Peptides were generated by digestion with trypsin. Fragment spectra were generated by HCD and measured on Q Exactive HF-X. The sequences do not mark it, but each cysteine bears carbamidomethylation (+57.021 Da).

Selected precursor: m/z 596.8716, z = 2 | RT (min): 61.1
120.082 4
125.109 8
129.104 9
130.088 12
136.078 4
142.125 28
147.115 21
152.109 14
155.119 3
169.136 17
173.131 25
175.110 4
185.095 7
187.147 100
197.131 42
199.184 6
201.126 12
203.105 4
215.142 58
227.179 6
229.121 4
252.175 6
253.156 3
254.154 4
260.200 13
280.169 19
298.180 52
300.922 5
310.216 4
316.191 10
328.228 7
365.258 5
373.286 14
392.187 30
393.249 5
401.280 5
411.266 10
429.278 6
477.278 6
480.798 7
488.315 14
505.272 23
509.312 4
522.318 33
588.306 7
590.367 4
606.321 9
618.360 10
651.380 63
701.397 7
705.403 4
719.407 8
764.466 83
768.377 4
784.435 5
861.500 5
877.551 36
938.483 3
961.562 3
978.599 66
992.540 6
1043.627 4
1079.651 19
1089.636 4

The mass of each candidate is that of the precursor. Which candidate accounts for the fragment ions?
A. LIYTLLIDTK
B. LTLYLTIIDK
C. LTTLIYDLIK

C fits best. The matched b and y ions number 3 for A, 6 for B and 12 for C.

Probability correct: 99%
Identified fragments: 147.115 (y1), 260.200 (y2), 373.286 (y3), 488.315 (y4), 651.380 (y5), 764.466 (y6), 877.551 (y7), 978.599 (y8), 1079.651 (y9), 215.142 (b2), 316.191 (b3), 429.278 (b4), 129.104 (y1-H2O), 130.088 (y1-NH3), 480.798 (y8-H2O²⁺), 197.131 (b2-H2O), 298.180 (b3-H2O), 411.266 (b4-H2O), 187.147 (a2), 401.280 (a4), 175.110 (internal TT-CO), 185.095 (internal TT-H2O), 199.184 (internal LI-CO), 201.126 (internal DL-CO), 203.105 (internal TT), 227.179 (internal LI), 229.121 (internal DL), 310.216 (internal TLI-H2O), 328.228 (internal TLI), 392.187 (internal IYD), 505.272 (internal LIYD), 136.078 (imm(Y))